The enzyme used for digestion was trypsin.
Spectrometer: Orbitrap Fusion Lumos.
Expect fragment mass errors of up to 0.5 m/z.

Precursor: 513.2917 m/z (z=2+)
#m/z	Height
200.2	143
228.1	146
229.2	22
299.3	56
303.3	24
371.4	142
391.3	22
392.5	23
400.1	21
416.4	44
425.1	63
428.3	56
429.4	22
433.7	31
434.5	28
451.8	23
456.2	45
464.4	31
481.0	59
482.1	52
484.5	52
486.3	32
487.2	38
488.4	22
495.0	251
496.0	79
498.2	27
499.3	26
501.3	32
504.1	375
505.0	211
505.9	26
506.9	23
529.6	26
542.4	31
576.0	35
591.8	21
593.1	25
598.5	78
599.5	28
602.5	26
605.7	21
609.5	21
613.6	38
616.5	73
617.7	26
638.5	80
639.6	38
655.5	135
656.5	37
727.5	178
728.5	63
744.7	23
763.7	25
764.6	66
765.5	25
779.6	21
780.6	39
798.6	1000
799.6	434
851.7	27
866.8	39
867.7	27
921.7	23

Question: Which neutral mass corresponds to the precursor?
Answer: In daltons, 1024.569, from (m/z − 1.00728) × 2.

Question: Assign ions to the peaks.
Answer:
- 371.4: y3+
- 484.5: y4+
- 598.5: y5+
- 727.5: y6+
- 798.6: y7+
- 228.1: b2+
- 299.3: b3+
- 428.3: b4+
- 542.4: b5+
- 655.5: b6+
- 851.7: b8+
- 780.6: y7-H2O+
- 638.5: b6-NH3+
- 200.2: a2+
- 504.1: parent-H2O++
- 429.4: b4+ iso1
- 599.5: y5+ iso1
- 639.6: b6-NH3+ iso1
- 656.5: b6+ iso1
- 728.5: y6+ iso1
- 799.6: y7+ iso1

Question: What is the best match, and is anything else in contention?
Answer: {"NIAENLPVR": "firm, 99%"}

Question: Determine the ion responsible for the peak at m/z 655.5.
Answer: Peak m/z 655.5 -> b6+: the first 6 residues (NIAENL), charge 1+.

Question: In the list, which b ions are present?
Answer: b2, b3, b4, b5, b6 and b8.